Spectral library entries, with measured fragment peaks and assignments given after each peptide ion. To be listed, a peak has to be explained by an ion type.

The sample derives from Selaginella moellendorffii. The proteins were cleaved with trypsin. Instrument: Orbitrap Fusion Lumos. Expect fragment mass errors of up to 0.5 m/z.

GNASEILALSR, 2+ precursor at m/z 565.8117
262.2   249 "y2"
375.4   241 "y3"
442.4   92 "b5-NH3"
446.4   444 "y4"
459.3   91 "b5"
537.4   94 "y10(2+)"
556.8   999 "precursor-H2O(2+)"
559.5   308 "y5"
560.4   89 "y5 iso1"
667.5   99 "b7-H2O"
668.5   243 "b7-NH3"
672.6   269 "y6"
673.6   94 "y6 iso1"
685.5   212 "b7"
739.5   145 "b8-NH3"
756.5   211 "b8"
801.6   140 "y7"
852.6   130 "b9-NH3"
869.7   420 "b9"
870.8   165 "b9 iso1"
888.7   244 "y8"
889.7   91 "y8 iso1"
956.7   103 "b10"
959.8   125 "y9"
Estimated confidence: 0.99

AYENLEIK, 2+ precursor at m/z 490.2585
207.1   133 "a2"
235.2   124 "b2"
260.3   58 "y2"
389.4   73 "y3"
478.2   178 "b4"
481.0   943 "precursor-H2O(2+)"
591.5   65 "b5"
616.5   275 "y5"
617.4   86 "y5 iso1"
720.6   66 "b6"
745.6   999 "y6"
746.6   355 "y6 iso1"
833.6   79 "b7"
Estimated confidence: 0.99

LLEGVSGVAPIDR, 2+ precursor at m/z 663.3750
484.5   127 "a5"
500.5   512 "y4"
512.4   359 "b5"
550.5   241 "y11(2+)"
571.4   653 "y5"
572.5   209 "y5 iso1"
599.5   199 "b6"
638.5   128 "b7-H2O"
654.7   895 "precursor-H2O(2+)"
727.5   486 "y7"
728.5   197 "y7 iso1"
755.5   417 "b8"
814.7   999 "y8"
815.7   351 "y8 iso1"
826.7   384 "b9"
827.7   127 "b9 iso1"
970.8   187 "y10"
1099.8   142 "y11"
Estimated confidence: 0.99